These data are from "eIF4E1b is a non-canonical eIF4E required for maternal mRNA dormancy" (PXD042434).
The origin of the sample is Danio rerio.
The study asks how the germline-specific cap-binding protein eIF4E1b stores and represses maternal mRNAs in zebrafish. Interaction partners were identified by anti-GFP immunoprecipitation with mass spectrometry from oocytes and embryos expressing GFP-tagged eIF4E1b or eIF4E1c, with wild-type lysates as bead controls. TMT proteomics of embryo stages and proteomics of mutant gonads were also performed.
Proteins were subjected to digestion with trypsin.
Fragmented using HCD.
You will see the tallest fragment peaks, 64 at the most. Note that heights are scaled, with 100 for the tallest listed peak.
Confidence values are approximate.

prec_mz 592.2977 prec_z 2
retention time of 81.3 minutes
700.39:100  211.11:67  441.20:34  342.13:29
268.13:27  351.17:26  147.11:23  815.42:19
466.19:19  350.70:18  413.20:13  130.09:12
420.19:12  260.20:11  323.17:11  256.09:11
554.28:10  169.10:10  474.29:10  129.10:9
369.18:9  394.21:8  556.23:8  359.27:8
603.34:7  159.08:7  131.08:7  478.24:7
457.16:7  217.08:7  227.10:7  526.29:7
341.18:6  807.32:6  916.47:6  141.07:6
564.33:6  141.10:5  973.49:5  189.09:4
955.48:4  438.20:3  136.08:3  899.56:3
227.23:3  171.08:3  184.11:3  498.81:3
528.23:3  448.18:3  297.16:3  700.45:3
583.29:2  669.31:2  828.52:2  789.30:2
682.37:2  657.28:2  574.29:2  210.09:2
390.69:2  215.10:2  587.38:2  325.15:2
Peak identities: {"y1": 147.11, "y2": 260.20, "y3": 359.27, "y4": 474.29, "y5": 603.34, "y6": 700.39, "y6^2+": 350.70, "y7": 815.42, "y8": 916.47, "y9": 973.49, "b2": 211.11, "b3": 268.13, "b4": 369.18, "y1-H2O": 129.10, "y1-NH3": 130.09, "y6-H2O": 682.37, "y9-H2O": 955.48, "y9-H2O^2+": 478.24, "b4-H2O": 351.17, "b5-H2O": 466.19, "b8-H2O": 807.32, "a4": 341.18, "prec-H2O^2+": 583.29, "GT-CO internal": 131.08, "GT-H2O internal": 141.07, "GT internal": 159.08, "TD-CO internal": 189.09, "DV internal": 215.10, "TD internal": 217.08, "PE internal": 227.10, "N(-nh3)GT internal": 256.09, "DPE internal": 342.13, "PEDV internal": 441.20, "DPED internal": 457.16, "PEDVI internal": 554.28}
Ranking:
- LN(-nh3)GTDPEDVIK (0.75)
- other (0.25)
Neutral mass: 1182.581 Da